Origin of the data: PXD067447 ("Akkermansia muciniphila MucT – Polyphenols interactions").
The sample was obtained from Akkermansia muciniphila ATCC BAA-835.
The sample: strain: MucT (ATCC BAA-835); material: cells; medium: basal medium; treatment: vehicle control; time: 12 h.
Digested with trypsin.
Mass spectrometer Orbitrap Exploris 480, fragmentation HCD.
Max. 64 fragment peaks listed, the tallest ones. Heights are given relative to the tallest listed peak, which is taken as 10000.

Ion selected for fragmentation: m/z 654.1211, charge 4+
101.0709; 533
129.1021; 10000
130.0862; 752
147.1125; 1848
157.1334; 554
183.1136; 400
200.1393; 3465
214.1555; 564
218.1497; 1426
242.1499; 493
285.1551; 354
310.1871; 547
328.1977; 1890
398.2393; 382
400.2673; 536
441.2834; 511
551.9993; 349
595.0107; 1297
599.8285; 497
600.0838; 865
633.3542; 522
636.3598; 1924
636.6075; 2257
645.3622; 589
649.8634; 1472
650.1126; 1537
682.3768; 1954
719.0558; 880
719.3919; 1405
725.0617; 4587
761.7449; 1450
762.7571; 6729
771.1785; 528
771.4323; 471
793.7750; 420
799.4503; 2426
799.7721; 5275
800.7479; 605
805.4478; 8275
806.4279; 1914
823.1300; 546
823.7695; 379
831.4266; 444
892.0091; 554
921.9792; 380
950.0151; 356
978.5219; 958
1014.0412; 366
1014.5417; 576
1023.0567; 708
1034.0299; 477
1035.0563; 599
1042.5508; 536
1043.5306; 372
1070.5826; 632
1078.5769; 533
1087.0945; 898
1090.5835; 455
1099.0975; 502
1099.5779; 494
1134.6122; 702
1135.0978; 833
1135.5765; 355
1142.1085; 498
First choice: AKQIQFDETARQALLRGVEQIAK, 99%
PTMs: none
Formula: C114H193N35O35
Theoretical neutral mass: 2612.4398 Da
Mass error: +5.9 ppm
Share of listed intensity explained: 78%
Bonds covered: 12 of 22
From protein: Chaperonin GroEL (groEL, B2UKV8)
Organism: Akkermansia muciniphila
Order taken from the database: T9-E19
Annotation:
  129.1021 y1-H2O
  805.4478 y21^3+
  762.7571 y20^3+
  725.0617 y19^3+
  200.1393 b2
  799.4503 b21^3+
  636.6075 y22^4+ isotope
  682.3768 y18^3+
  636.3598 y22^4+
  328.1977 b3
  147.1125 y1
  650.1126 parent-NH3^4+ isotope
  649.8634 parent-NH3^4+
  761.7449 b20^3+
  218.1497 y2
  719.3919 b19^3+ isotope
  595.0107 y16^3+
  1087.0945 y19^2+
  719.0558 b19^3+
  1135.0978 y20-NH3^2+
  130.0862 y1-NH3
  1023.0567 y18^2+
  1134.6122 y20-H2O^2+
  1014.5417 y18-NH3^2+
  214.1555 internal QI-CO
  892.0091 y16^2+
  310.1871 b3-H2O
  823.1300 b22^3+
  101.0709 imm Q
  1078.5769 y19-NH3^2+
  633.3542 y17^3+
  441.2834 b4
  1142.1085 b20^2+
  242.1499 internal QI
  831.4266 b7
  183.1136 b2-NH3
  1043.5306 b9-H2O
  1014.0412 y18-H2O^2+
  551.9993 y15^3+